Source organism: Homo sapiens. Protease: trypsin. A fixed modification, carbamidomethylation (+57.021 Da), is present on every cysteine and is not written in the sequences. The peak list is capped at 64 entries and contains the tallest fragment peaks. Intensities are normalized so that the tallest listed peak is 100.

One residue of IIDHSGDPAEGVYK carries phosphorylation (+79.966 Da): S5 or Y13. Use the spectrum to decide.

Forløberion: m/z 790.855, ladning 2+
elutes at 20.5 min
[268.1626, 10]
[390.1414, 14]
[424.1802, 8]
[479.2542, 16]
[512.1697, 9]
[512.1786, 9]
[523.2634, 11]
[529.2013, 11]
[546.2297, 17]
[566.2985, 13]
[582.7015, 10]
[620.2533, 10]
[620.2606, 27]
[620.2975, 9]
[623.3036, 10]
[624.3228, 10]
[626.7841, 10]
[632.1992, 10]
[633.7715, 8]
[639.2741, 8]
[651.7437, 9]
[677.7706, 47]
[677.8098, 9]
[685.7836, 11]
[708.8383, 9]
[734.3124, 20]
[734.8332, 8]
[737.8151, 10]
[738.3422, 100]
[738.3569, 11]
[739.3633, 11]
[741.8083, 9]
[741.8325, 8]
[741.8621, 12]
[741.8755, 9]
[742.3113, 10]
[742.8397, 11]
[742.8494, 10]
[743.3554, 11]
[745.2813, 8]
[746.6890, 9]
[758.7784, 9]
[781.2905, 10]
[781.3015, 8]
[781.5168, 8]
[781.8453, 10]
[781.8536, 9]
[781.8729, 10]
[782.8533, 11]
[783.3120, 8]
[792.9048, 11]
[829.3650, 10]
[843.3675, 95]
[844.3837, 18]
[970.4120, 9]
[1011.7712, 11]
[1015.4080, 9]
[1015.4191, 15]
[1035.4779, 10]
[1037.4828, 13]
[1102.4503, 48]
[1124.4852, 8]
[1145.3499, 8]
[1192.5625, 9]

Ion(s) y4 at 546.2297, b7 at 738.3422 and y7 at 843.3675: match for Y13, no match for S5. The site is Y13, that is, IIDHSGDPAEGVY(+79.97)K.

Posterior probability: 99%
Annotation: 390.1414 is y2; 479.2542 is b4; 529.2013 is y4-NH3; 546.2297 is y4; 566.2985 is b5; 620.2533 is y11++; 623.3036 is b6; 677.7706 is y12++; 734.3124 is y13++; 738.3422 is b7; 741.8621 is precursor-H3PO4++; 781.8453 is precursor-H2O++; 843.3675 is y7; 1015.4080 is y9; 1035.4779 is b10; 1102.4503 is y10